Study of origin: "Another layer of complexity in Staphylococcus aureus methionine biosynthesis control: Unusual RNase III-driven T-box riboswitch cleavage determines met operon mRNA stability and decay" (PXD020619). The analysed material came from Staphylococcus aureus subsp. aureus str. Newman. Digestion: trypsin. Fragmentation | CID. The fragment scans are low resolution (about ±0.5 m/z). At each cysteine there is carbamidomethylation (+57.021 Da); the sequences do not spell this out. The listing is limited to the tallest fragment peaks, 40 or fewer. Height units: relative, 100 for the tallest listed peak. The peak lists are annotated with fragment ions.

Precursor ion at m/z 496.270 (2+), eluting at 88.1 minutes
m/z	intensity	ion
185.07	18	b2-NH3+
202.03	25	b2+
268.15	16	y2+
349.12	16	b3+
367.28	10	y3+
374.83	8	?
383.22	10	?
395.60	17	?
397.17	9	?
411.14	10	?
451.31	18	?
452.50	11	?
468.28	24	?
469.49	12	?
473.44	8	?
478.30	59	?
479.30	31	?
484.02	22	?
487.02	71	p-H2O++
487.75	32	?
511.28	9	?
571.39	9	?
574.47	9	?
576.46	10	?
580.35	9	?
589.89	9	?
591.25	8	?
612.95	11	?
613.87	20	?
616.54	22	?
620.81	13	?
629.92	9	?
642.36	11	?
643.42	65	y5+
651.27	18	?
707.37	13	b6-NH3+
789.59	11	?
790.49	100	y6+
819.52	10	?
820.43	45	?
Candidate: SNFFEVIK[Label:13C(6)15N(2)] [confident]
Modifications: a heavy SILAC label on K8 | Molecular formula: C41[13C]6H70N8[15N]2O13 | Explained intensity: 40% | Bonds covered: 4 of 7 | Source protein: Prephenate dehydratase (NWMN_1853, A0A0H3KDU2) | Residues: 32-39 | Neutral mass: 990.525 Da